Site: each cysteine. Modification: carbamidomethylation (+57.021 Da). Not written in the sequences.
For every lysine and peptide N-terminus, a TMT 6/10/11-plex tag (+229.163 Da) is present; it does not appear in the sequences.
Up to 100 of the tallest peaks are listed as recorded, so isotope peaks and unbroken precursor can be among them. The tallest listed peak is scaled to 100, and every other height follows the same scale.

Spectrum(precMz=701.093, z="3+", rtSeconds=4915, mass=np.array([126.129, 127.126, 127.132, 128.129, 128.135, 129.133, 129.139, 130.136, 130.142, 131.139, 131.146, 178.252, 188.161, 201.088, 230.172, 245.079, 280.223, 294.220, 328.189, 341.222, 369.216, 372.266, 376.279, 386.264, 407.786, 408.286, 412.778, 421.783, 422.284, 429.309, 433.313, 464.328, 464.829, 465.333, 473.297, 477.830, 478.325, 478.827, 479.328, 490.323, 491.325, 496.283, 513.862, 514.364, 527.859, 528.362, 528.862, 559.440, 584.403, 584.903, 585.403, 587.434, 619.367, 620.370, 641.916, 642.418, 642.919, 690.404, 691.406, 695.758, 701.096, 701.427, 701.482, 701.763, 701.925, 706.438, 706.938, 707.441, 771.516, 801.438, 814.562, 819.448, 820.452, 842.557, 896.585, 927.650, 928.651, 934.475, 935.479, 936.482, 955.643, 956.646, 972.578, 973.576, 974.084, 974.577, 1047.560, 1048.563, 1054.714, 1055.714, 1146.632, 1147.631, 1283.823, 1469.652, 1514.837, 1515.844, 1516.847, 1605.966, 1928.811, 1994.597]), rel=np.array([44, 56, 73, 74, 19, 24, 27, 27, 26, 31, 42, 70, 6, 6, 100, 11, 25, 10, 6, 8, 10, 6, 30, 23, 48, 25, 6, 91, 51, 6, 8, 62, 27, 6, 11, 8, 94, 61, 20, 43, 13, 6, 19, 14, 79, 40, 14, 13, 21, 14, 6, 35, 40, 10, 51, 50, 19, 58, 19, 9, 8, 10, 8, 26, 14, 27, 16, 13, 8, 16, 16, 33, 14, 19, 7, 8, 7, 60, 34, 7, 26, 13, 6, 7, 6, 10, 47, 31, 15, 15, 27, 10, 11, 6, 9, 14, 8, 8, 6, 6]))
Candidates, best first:
1. KPSAIVLDEAENK | secure
Elemental formula: C85[13C]12H164N19[15N]3O28
Intensity explained: 82%
Cleavages seen: 11 of 12
Protein match: 40-residue YVTN family beta-propeller repeat protein (Dhaf_3472, B8FQ29)
Protein's organism: Desulfitobacterium hafniense
Observed mass: 2100.257 Da
Residues the ladder does not order: P2-S3
What each peak is: 126.129 tag reporter | 127.126 tag reporter | 127.132 tag reporter | 128.129 tag reporter | 128.135 tag reporter | 129.133 tag reporter | 129.139 tag reporter | 130.136 tag reporter | 130.142 tag reporter | 131.139 tag reporter | 131.146 tag reporter | 201.088 internal-EA | 230.172 tag ion | 245.079 internal-DE | 294.220 b1²⁺ | 328.189 internal-VLD | 369.216 internal-PSAI | 376.279 y1 | 386.264 b3²⁺ | 412.778 b4-H2O²⁺ | 421.783 b4²⁺ | 422.284 b4²⁺ iso1 | 473.297 y2-NH3 | 478.325 b5²⁺ | 478.827 b5²⁺ iso1 | 479.328 b5²⁺ iso2 | 490.323 y2 | 491.325 y2 iso1 | 527.859 b6²⁺ | 528.362 b6²⁺ iso1 | 528.862 b6²⁺ iso2 | 559.440 a1 | 584.403 b7²⁺ | 584.903 b7²⁺ iso1 | 585.403 b7²⁺ iso2 | 587.434 b1 | 619.367 y3 | 620.370 y3 iso1 | 641.916 b8²⁺ | 642.418 b8²⁺ iso1 | 642.919 b8²⁺ iso2 | 690.404 y4 | 691.406 y4 iso1 | 701.096 p³⁺ | 701.427 p³⁺ iso1 | 701.763 p³⁺ iso2 | 706.438 b9²⁺ | 706.938 b9²⁺ iso1 | 707.441 b9²⁺ iso2 | 771.516 b3 | 801.438 y5-H2O | 814.562 a4 | 819.448 y5 | 820.452 y5 iso1 | 842.557 b4 | 927.650 a5 | 928.651 a5 iso1 | 934.475 y6 | 935.479 y6 iso1 | 936.482 y6 iso2 | 955.643 b5 | 956.646 b5 iso1 | 1047.560 y7 | 1048.563 y7 iso1 | 1054.714 b6 | 1055.714 b6 iso1 | 1146.632 y8 | 1147.631 y8 iso1 | 1514.837 y12 | 1515.844 y12 iso1 | 1516.847 y12 iso2

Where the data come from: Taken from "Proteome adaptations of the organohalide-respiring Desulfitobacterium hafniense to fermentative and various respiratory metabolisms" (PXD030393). Sample: Desulfitobacterium hafniense DCB-2. Recorded for this sample: strain: DCB-2; material: cells; extract: OFF-Gel peptide fraction; fraction: 03. Cleaved with trypsin. Setup: Orbitrap Fusion Lumos, HCD.